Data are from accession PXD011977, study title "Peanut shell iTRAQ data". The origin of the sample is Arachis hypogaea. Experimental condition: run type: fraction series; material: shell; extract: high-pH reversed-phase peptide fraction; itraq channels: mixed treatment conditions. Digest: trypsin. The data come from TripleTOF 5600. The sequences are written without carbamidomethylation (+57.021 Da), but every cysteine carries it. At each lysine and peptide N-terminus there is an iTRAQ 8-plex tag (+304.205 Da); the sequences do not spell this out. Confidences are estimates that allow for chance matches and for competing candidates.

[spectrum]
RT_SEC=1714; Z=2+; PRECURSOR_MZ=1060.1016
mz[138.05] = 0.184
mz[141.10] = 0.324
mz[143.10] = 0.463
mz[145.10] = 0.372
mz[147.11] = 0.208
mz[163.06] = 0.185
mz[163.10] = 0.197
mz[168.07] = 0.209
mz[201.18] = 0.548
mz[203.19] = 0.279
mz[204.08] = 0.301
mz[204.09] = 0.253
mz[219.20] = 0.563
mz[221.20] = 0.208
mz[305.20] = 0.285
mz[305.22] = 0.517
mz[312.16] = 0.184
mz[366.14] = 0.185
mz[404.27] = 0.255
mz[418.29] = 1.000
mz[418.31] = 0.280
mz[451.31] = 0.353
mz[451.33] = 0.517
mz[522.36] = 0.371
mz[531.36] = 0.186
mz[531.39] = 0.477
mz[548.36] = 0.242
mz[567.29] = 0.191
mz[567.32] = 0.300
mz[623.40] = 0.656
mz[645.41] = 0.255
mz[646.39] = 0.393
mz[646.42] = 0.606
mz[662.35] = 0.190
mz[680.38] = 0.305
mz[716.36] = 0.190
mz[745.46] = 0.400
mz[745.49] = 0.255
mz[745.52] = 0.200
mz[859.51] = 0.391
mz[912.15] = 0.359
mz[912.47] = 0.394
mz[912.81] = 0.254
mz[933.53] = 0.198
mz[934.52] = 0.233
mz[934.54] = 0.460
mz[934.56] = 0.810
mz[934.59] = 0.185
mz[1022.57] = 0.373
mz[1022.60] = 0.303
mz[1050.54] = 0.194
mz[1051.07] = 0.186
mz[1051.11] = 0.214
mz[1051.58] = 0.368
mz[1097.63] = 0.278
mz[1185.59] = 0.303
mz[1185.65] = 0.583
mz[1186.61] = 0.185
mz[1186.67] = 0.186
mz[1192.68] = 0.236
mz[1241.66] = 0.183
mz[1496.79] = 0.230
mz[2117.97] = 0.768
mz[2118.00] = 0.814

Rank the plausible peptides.
IIDVNYYPVDTAK (99%)

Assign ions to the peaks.
418.29 is b1, 522.36 is y2, 531.39 is b2, 623.40 is y3, 646.42 is b3, 745.49 is b4, 859.51 is b5, 934.54 is y6, 1022.57 is b6, 1051.58 is prec-NH3²⁺, 1097.63 is y7, 1185.65 is b7, 1496.79 is b10

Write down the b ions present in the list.
b1, b2, b3, b4, b5, b6, b7 and b10.